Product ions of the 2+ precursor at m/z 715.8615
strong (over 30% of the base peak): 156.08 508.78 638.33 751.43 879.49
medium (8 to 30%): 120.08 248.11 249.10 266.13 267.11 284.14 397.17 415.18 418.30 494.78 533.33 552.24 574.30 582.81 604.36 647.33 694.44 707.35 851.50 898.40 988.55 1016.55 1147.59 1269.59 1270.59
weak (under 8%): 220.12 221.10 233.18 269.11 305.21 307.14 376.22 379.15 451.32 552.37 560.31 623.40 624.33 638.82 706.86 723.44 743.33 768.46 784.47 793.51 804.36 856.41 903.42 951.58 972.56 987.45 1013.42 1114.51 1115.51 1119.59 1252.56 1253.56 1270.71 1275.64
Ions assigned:
  156.08 y1
  284.14 y2
  415.18 y3
  552.24 y4
  898.40 y7
  1013.42 y8
  418.30 b1
  533.33 b2
  604.36 b3
  751.43 b4
  879.49 b5
  1016.55 b6
  508.78 b6^2
  1147.59 b7
  574.30 b7^2
  1275.64 b8
  638.33 b8^2
  266.13 y2-H2O
  267.11 y2-NH3
  397.17 y3-H2O
  723.44 a4
  851.50 a5
  988.55 a6
  1119.59 a7
  706.86 precursor-H2O^2
  707.35 precursor-NH3^2
  269.11 internal HM
  120.08 imm(F)
  305.21 whole tag
Likeliest peptide: [TMTpro]-IDAFQHMQH
Certainty: 99%
Precursor mass error: -0.9 ppm; Matched intensity: 71%; Bond coverage: 8 of 8; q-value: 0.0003; Measured neutral mass: 1429.708 Da; Specificity: one end was not made by the enzyme; Order taken from the database: none

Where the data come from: The sample was taken from Mus musculus. Experimental condition: extract: streptavidin-enriched biotinylated proteins; fraction: fraction 6. Digestion: trypsin. Fragmented using HCD.